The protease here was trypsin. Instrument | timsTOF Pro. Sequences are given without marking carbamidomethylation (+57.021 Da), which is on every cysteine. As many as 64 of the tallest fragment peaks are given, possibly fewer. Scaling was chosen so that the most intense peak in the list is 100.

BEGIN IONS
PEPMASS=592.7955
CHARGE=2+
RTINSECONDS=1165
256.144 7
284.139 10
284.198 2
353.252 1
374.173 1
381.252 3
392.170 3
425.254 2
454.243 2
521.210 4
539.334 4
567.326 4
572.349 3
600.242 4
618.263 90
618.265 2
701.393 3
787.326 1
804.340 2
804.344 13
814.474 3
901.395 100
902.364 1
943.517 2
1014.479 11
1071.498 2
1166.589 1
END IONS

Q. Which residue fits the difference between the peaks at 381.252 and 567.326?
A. A gap of 186.074 fits tryptophan (W), residue mass 186.079.

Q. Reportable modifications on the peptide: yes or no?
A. The answer is no.

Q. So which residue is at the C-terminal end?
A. It is arginine (R).

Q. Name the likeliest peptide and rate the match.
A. LGLPWPEGCR (confidence 99%)

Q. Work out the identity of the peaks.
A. 392.170 y3, 521.210 y4, 618.265 y5, 804.344 y6, 901.395 y7, 1014.479 y8, 1071.498 y9, 284.198 b3, 381.252 b4, 567.326 b5, 353.252 a4, 539.334 a5, 256.144 internal-PW-CO, 284.139 internal-PW, 454.243 internal-GLPW

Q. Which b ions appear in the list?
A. b3, b4 and b5.

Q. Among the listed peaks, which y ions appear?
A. y3, y4, y5, y6, y7, y8 and y9.

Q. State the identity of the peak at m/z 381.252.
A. m/z 381.252: b4, the first 4 residues (LGLP), charge 1+.

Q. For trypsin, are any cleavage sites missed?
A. Zero missed sites.